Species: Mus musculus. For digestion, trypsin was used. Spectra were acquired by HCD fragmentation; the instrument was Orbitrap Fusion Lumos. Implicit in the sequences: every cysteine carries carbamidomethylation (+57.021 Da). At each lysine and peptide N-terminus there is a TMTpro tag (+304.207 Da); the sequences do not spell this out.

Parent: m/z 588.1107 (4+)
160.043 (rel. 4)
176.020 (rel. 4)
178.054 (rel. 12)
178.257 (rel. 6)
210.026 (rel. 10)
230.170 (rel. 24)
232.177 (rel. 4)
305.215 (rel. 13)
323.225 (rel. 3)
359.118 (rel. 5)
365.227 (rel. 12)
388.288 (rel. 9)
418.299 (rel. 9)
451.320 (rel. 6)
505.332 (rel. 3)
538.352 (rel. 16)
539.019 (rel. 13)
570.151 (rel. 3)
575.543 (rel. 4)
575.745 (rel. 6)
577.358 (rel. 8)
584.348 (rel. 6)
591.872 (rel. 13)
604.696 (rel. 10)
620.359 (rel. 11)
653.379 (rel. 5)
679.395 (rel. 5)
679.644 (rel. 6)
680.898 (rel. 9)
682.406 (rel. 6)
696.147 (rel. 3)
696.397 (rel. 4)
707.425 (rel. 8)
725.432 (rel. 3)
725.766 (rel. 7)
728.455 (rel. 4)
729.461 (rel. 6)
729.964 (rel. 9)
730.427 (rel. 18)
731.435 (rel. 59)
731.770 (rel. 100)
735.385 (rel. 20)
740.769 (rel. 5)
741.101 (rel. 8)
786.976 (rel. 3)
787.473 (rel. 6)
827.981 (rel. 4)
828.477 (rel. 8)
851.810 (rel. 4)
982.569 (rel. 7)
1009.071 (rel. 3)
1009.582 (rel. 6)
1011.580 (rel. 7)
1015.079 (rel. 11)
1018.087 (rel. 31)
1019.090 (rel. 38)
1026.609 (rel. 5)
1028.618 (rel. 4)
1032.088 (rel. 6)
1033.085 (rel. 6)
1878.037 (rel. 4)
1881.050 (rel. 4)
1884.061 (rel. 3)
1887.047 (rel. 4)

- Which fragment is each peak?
  451.320 → y1 +K
538.352 → y2 +S
653.379 → y3 +D
591.872 → y5 2+ +PK
539.019 → y6 3+ +K
577.358 → y7 3+ +D
418.299 → b1 +L
505.332 → b2 +S
620.359 → b3 +D
735.385 → b4 +D
584.348 → b5 2+ +K
604.696 → b8 3+ +PKD
305.215 → tag ion

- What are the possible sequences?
  LSDDKPKDSK
Reliability: very high